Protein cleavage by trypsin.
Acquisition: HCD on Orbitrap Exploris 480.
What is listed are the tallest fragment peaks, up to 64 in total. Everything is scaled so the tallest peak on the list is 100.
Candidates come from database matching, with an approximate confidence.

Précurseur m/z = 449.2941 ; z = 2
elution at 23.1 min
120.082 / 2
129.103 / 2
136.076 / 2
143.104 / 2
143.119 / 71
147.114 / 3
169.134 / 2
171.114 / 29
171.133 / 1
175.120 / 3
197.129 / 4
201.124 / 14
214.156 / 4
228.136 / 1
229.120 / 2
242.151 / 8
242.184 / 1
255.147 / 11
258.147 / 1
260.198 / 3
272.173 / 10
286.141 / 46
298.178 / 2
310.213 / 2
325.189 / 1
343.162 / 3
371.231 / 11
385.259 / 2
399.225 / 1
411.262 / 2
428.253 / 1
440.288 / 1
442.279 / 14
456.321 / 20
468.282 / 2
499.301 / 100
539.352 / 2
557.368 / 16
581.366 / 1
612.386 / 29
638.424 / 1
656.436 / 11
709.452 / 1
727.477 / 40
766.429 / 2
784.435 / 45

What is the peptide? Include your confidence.
GIAVTPVLK
Confidence: 99%

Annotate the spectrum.
y1 (147.114); y2 (260.198); y4 (456.321); y5 (557.368); y6 (656.436); y7 (727.477); b2 (171.114); b3 (242.151); y1-H2O (129.103); y6-H2O (638.424); a2 (143.119); a3 (214.156); prec-H2O++ (440.288); int(VTP) (298.178); int(PVL) (310.213); int(TPVL) (411.262)
Probably mixed in: LGDIGGIPR, 2+, precursor 449.26. Ions: y1 (175.120); y2 (272.173); b3 (286.141); y3 (385.259); b4 (399.225); y4 (442.279); y5 (499.301); y6 (612.386); y8 (784.435)